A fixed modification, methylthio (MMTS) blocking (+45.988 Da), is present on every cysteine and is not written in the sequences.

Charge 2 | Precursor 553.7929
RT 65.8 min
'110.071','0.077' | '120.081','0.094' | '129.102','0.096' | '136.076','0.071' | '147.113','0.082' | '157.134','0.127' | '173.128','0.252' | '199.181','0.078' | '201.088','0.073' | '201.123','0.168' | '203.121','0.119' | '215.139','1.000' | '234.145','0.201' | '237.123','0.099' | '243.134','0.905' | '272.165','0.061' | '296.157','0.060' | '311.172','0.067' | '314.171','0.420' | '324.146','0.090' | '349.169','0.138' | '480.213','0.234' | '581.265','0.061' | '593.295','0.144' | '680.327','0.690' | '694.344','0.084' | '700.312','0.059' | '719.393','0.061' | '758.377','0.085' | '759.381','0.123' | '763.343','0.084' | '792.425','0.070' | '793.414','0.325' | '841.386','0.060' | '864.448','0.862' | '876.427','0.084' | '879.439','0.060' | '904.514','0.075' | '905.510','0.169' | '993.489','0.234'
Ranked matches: {"LEAISIMDSK": "almost certain"}
Elemental formula: C47H83N11O17S
Precursor error: +2.1 ppm
Cleavages seen: 9 of 9
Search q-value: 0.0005
Annotation: 129.102 y1-H2O+ | 147.113 y1+ | 173.128 internal IS-CO | 201.088 internal EA | 201.123 internal IS | 215.139 a2+ | 234.145 y2+ | 243.134 b2+ | 296.157 b3-H2O+ | 314.171 b3+ | 349.169 y3+ | 480.213 y4+ | 593.295 y5+ | 680.327 y6+ | 793.414 y7+ | 864.448 y8+ | 993.489 y9+

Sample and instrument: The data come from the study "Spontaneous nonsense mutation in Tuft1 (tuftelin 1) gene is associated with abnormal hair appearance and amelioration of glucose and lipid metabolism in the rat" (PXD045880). Sampled organism(s): Rattus norvegicus. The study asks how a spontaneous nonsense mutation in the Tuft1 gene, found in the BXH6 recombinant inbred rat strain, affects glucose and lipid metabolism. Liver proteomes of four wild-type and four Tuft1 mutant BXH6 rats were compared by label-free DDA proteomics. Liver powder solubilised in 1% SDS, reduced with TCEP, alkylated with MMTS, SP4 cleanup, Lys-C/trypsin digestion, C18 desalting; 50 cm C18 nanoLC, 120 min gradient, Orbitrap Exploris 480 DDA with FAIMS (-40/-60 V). Sample details: strain: BXH6 recombinant inbred; material: liver; genotype: wild type. Protease for the digest: trypsin. Acquired on Orbitrap Exploris 480 with HCD.